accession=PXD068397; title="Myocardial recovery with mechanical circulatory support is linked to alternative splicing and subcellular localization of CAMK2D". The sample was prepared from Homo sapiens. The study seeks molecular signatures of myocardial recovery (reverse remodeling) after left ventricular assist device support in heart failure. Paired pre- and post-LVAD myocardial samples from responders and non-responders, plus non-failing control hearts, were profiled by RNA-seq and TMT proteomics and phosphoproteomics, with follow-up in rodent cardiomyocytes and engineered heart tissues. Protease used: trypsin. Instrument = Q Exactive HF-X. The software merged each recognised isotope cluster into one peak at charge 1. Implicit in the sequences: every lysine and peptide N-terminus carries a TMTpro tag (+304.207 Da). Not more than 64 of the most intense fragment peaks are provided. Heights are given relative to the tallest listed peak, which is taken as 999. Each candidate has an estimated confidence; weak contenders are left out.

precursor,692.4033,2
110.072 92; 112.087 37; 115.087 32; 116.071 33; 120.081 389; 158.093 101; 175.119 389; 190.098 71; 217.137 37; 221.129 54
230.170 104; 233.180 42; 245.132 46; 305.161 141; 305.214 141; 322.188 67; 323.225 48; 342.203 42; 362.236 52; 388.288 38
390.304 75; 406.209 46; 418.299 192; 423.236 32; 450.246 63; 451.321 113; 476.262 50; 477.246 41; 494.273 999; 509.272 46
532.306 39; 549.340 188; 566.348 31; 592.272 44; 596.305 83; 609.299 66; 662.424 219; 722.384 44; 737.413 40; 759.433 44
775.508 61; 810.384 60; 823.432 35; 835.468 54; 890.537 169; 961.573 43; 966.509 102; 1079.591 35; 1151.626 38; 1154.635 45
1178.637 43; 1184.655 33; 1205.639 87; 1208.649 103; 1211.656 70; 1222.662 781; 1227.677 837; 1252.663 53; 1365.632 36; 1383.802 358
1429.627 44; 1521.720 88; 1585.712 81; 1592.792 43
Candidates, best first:
- LMLLDATFR	secure, 99%
Mods: only the fixed ones
Calculated monoisotopic mass: 1382.7916 Da
Error: +0.3 ppm
Bond coverage: 8 of 8
Species: Homo sapiens
Order not fixed by the main ion series: none
Fragment assignments:
- 494.27: y4
- 120.08: imm F
- 175.12: y1
- 1383.80: prec
- 662.42: b3
- 418.30: b1
- 549.34: b2
- 890.54: b5
- 305.21: cleaved tag
- 305.16: y2-17
- 966.51: y8
- 158.09: y1-17
- 390.30: a1
- 322.19: y2
- 609.30: y5
- 775.51: b4
- 835.47: y7
- 476.26: y4-18
- 245.13: ML internal
- 406.21: y3-17
- 722.38: y6
- 592.27: y5-17
- 961.57: b6
- 342.20: LLD internal
- 477.25: y4-17
- 112.09: imm R-17
- 217.14: ML-28 internal
- 423.24: y3